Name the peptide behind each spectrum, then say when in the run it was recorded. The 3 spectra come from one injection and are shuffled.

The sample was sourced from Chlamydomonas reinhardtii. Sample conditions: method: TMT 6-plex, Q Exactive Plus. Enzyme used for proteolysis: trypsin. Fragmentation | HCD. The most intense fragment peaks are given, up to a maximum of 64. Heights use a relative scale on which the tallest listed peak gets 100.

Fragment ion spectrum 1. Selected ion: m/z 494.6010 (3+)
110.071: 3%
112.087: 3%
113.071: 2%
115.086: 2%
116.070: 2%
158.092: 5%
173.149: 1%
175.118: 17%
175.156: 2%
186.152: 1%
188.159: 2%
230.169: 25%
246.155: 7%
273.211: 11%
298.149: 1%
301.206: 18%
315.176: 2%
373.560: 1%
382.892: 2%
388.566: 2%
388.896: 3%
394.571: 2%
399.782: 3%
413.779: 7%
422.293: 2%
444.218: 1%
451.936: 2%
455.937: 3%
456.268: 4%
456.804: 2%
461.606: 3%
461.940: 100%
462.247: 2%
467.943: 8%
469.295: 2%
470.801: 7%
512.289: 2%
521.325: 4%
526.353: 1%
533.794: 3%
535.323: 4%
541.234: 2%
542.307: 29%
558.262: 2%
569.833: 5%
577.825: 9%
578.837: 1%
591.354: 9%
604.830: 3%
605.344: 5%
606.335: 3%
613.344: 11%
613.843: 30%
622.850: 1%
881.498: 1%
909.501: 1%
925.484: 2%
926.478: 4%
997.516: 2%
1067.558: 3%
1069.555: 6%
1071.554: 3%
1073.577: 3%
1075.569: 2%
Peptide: [+229.1629]-APAK[+229.1629]NES[+79.9663]AR
How sure: 99%
Identified fragments: y_1 (175.12), y_2 (246.16), b_1 (301.21), b_3 (469.30), b_4²⁺ (413.78), b_5²⁺ (470.80), b_6²⁺ (535.32), y_1-NH3 (158.09), y_3-H3PO4 (315.18), y_4-H3PO4 (444.22), y_5-H3PO4 (558.26), y_8-H3PO4²⁺ (542.31), b_7-H3PO4²⁺ (569.83), b_8-H3PO4²⁺ (605.34), a_1 (273.21), prec-H3PO4³⁺ (461.94), internal PAK[+229.1629] (526.35), imm(R-NH3) (112.09), cleaved tag (230.17)
tR = 75.3 min

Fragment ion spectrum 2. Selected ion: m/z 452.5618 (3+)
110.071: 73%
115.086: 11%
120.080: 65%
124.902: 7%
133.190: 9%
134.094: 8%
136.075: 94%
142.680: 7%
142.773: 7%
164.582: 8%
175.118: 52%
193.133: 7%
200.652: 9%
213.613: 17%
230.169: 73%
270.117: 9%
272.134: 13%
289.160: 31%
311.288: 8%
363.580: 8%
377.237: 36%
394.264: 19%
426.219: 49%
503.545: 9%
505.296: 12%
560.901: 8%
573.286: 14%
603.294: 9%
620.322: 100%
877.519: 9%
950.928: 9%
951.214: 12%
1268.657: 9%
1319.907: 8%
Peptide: [+229.1629]-FQDYFHNR
How sure: 99%
Identified fragments: y_1 (175.12), y_2 (289.16), y_3 (426.22), y_3²⁺ (213.61), y_4 (573.29), b_1 (377.24), b_2 (505.30), b_3 (620.32), y_2-NH3 (272.13), b_3-NH3 (603.29), imm(H) (110.07), imm(F) (120.08), imm(Y) (136.08), cleaved tag (230.17)
tR = 152.7 min

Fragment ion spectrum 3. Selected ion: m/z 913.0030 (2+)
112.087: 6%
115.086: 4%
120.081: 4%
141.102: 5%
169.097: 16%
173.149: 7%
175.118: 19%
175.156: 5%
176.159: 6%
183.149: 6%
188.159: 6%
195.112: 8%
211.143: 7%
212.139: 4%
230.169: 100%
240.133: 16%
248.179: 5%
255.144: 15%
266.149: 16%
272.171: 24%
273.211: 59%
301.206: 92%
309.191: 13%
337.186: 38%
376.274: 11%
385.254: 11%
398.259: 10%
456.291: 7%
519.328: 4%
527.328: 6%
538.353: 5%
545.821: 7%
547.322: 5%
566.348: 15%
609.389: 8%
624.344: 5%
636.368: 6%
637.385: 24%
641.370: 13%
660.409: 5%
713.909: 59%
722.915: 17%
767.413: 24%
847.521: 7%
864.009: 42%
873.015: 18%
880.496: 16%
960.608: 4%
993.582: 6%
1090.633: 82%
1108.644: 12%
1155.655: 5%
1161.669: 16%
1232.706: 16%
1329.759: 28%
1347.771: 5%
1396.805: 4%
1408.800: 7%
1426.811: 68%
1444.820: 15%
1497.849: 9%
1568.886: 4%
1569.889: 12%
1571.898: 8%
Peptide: [+229.1629]-APPAAPLLGS[+79.9663]NAALPR
How sure: 99%
Identified fragments: y_1 (175.12), y_2 (272.17), y_3 (385.25), y_4 (456.29), y_5 (527.33), y_6 (641.37), b_1 (301.21), b_2 (398.26), b_4 (566.35), b_5 (637.39), b_7 (847.52), b_8 (960.61), y_2-NH3 (255.14), y_6-NH3 (624.34), y_8-H3PO4 (767.41), y_9-H3PO4 (880.50), y_10-H3PO4 (993.58), y_11-H3PO4 (1090.63), y_11-H3PO4²⁺ (545.82), y_12-H3PO4 (1161.67), y_13-H3PO4 (1232.71), y_14-H3PO4 (1329.76), y_15-H3PO4 (1426.81), y_15-H3PO4²⁺ (713.91), a_1 (273.21), a_4 (538.35), a_5 (609.39), prec-H3PO4²⁺ (864.01), internal PA-CO (141.10), internal PA (169.10), internal PL-CO (183.15), internal PP (195.11), internal PL (211.14), internal PAA (240.13), internal PPA (266.15), internal PPAA (337.19), internal PPAAPL (547.32), imm(R-NH3) (112.09), cleaved tag (230.17)
tR = 193.8 min